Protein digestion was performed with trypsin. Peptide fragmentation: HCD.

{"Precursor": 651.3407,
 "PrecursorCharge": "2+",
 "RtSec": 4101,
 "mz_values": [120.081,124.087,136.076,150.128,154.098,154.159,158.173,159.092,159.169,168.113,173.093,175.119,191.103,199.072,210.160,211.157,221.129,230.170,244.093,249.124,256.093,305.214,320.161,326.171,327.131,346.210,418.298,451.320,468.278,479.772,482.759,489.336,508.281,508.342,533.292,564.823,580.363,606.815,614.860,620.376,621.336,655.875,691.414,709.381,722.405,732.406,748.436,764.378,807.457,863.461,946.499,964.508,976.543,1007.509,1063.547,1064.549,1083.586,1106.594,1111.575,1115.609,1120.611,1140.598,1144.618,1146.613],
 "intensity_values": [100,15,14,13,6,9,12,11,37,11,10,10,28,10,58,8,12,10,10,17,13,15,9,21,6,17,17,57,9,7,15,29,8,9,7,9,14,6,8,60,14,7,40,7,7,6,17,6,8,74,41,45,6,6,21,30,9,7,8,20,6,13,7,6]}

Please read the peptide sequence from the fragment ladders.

The neutral mass is 1300.667 Da for the 2+ precursor at m/z 651.3407.

Take a proton (1.007) as the start and read the b series from the N-terminus:
b1 418.298: +417.291 = L/I with the terminal +304.21
b2 489.336: +71.038 = A
b3 620.376: +131.040 = M
b4 691.414: +71.038 = A
b5 748.436: +57.022 = G
b6 863.461: +115.025 = D
b7 964.508: +101.047 = T
b8 1111.575: +147.067 = F
Difference between MH+ less water and the last b ion: 172.09 = a gap consistent with A + T

These singly charged ions give only part of the sequence: (tmtpro)-LAMAGDTF[172.09]. Any L could be I.

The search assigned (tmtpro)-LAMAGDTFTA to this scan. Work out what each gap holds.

172.09 = TA (calculated 172.085)
The peptide's calculated mass is 1300.666 Da.

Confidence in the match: very strong
Fragment annotation: 120.081 = immonium F, 173.093 = y2-18, 191.103 = y2, 221.129 = internal-TF-28, 244.093 = internal-AGD, 249.124 = internal-TF, 305.214 = tag ion, 320.161 = y3-18, 418.298 = b1, 489.336 = b2, 620.376 = b3, 691.414 = b4, 748.436 = b5, 863.461 = b6, 946.499 = b7-18, 964.508 = b7, 1083.586 = a8, 1111.575 = b8